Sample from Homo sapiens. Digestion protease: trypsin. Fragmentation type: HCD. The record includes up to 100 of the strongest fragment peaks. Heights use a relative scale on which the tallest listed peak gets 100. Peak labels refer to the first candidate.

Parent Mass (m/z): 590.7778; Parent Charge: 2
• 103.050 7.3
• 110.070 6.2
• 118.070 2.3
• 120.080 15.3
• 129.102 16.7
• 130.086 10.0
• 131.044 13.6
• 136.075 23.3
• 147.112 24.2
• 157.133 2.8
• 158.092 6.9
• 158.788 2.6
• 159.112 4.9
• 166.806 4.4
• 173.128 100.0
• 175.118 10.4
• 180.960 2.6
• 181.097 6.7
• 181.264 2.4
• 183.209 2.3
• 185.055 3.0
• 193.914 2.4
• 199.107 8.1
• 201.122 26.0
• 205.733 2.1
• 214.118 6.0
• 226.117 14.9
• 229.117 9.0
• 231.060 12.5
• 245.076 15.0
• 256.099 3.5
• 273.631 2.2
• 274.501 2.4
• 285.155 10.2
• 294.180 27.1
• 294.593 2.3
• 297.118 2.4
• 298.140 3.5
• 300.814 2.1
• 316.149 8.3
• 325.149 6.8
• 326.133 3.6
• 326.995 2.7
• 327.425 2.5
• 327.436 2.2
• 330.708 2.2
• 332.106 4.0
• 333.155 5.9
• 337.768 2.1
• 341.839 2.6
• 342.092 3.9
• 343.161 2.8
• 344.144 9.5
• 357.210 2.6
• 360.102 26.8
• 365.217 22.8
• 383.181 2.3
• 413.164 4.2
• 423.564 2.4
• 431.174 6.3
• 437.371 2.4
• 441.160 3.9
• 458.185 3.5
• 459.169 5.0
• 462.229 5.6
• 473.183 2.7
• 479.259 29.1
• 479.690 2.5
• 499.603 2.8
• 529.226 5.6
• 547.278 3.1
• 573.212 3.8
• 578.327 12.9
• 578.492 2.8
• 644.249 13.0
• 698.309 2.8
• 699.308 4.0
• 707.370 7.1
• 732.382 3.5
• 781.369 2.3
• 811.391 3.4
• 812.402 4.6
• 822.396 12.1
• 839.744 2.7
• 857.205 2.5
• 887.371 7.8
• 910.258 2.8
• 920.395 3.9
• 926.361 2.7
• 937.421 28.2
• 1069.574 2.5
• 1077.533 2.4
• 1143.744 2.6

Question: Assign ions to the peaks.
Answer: [(147.112, "y1 +K"), (294.180, "y2 +F"), (365.217, "y3 +A"), (479.259, "y4 +N"), (578.327, "y5 +V"), (707.370, "y6 +E"), (822.396, "y7 +D"), (937.421, "y8 +D"), (131.044, "b1 +[Carbamyl]-S"), (887.371, "b8"), (129.102, "y1-H2O"), (130.086, "y1-NH3"), (462.229, "y4-NH3"), (920.395, "y8-NH3"), (226.117, "b2-H2O"), (103.050, "a1"), (285.155, "internal VNA"), (325.149, "internal EVN-H2O"), (333.155, "internal NAF"), (342.092, "internal DDE-H2O"), (343.161, "internal EVN"), (344.144, "internal LDD"), (360.102, "internal DDE"), (458.185, "internal DEVN"), (459.169, "internal DDEV"), (473.183, "internal LDDE"), (120.080, "F immonium")]

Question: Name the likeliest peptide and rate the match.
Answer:
1. [Carbamyl]-SLDDEVNAFK - confident